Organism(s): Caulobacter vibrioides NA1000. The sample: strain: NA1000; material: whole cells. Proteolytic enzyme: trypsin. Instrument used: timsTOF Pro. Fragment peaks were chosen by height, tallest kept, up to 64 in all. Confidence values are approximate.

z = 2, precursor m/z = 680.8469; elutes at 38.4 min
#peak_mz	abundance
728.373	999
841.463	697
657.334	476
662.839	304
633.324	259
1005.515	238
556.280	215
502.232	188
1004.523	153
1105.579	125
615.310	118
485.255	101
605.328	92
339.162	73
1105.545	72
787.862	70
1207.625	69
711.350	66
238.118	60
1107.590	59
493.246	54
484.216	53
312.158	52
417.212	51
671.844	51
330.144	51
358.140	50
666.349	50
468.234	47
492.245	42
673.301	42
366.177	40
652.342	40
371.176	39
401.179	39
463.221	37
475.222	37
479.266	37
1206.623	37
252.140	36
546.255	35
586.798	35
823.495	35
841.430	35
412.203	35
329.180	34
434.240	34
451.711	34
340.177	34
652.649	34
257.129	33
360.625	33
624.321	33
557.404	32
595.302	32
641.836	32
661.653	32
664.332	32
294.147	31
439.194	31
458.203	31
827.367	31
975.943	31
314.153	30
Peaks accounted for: 485.255 is y3, 556.280 is y4, 657.334 is y5, 728.373 is y6, 841.463 is y7, 1004.523 is y8, 1105.579 is y9, 1206.623 is y10, 652.342 is y11 2+, 633.324 is b6, 711.350 is y6-NH3, 595.302 is y10-NH3 2+, 238.118 is b3-H2O, 339.162 is b4-H2O, 502.232 is b5-H2O, 615.310 is b6-H2O, 1005.515 is b10-H2O, 605.328 is a6, 671.844 is precursor-H2O 2+, 463.221 is internal PTTY
Top hit: GPTTYLATAFYR 0.99
Elemental formula: C64H93N15O18
Explained intensity: 66%
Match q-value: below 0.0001
Protein match: TonB-dependent receptor (CCNA_00858, A0A0H3C6P3)
Neutral mass: 1359.679 Da